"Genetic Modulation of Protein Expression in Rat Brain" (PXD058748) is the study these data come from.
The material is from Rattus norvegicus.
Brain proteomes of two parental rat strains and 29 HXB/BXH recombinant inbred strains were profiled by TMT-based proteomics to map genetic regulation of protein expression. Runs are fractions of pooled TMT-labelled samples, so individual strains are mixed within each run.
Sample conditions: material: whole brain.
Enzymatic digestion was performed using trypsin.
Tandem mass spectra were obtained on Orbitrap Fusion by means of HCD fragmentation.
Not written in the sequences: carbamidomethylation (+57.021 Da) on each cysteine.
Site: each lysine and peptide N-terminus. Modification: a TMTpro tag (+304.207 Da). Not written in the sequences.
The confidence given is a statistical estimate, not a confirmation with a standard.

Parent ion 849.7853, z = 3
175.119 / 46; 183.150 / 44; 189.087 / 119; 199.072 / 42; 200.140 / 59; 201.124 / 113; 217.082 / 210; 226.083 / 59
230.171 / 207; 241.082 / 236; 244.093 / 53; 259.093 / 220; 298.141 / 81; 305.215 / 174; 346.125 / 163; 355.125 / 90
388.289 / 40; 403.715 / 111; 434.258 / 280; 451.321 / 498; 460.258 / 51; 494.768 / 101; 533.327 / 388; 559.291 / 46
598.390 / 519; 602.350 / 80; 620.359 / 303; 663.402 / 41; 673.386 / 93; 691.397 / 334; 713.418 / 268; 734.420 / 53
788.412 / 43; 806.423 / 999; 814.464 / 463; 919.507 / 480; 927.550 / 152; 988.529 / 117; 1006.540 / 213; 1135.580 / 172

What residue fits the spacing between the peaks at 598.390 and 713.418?
They sit 115.028 apart, and that matches aspartate (D) (residue mass 115.027).

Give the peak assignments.
451.321: y1 | 598.390: y2 | 713.418: y3 | 814.464: y4 | 927.550: y5 | 434.258: b1 | 533.327: b2 | 620.359: b3 | 691.397: b4 | 806.423: b5 | 919.507: b6 | 1006.540: b7 | 1135.580: b8 | 602.350: b3-H2O | 673.386: b4-H2O | 788.412: b5-H2O | 988.529: b7-H2O | 663.402: a4 | 189.087: int(SE-CO) | 199.072: int(SE-H2O) | 201.124: int(LS) | 217.082: int(SE) | 226.083: int(EN-H2O) | 241.082: int(EE-H2O) | 244.093: int(EN) | 259.093: int(EE) | 346.125: int(SEE) | 305.215: intact tag

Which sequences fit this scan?
- EVSADLSEEENLLTDFK - 0.99